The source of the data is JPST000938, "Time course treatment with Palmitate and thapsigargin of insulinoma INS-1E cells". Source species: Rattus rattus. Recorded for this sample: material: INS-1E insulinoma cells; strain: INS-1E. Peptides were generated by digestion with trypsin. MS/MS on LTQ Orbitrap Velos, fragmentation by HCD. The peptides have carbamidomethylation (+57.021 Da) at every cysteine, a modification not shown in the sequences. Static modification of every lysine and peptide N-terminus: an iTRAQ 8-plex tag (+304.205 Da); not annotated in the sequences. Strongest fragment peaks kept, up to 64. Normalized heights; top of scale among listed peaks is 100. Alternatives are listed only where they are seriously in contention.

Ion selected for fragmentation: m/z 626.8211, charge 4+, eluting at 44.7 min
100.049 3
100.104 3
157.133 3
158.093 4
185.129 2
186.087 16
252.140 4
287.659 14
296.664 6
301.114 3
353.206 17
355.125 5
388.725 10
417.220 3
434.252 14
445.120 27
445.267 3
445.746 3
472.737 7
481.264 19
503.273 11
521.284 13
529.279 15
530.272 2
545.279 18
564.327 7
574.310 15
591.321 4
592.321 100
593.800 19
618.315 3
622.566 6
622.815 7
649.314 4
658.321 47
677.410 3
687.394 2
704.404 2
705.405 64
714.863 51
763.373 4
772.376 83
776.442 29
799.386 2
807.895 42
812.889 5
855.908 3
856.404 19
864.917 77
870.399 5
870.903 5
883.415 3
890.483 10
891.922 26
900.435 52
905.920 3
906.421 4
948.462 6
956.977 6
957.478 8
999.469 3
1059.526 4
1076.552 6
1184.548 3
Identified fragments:
y4+	417.220
y5+ +Q	545.279
y8++ +RQD	472.737
y9++ +I	529.279
y10++ +E	593.800
y11++ +E	658.321
y12++ +L	714.863
y13++ +D	772.376
y14++ +A	807.895
y15++ +N	864.917
y16++ +A	900.435
y17++ +L	956.977
b1+ +E	434.252
b2+ +S	521.284
b3+ +A	592.321
b4+ +L	705.405
b5+ +A	776.442
b6+ +N	890.483
b8+ +AD	1076.552
y1-NH3+	158.093
y11-H2O++	649.314
y13-H2O++	763.373
y14-NH3++	799.386
y15-H2O++	855.908
y15-NH3++	856.404
y16-NH3++	891.922
y17-NH3++	948.462
b2-H2O+	503.273
b3-H2O+	574.310
b4-H2O+	687.394
b8-NH3+	1059.526
a3+	564.327
a4+	677.410
precursor-NH3++++	622.566
internal AL-CO	157.133
internal AL	185.129
internal AN	186.087
internal NAD	301.114
precursor-NH3++++ iso1	622.815
y17++ iso1	957.478
Putative peptide: ESALANADLEEIRQDQGQGR
Confidence in the match: secure, 99%
Not ruled out: none
Formula: C95[13C]7H170N33[15N]O39
Calculated monoisotopic mass: 2503.2570 Da
Intensity explained: 84%
Bonds covered: 14 of 19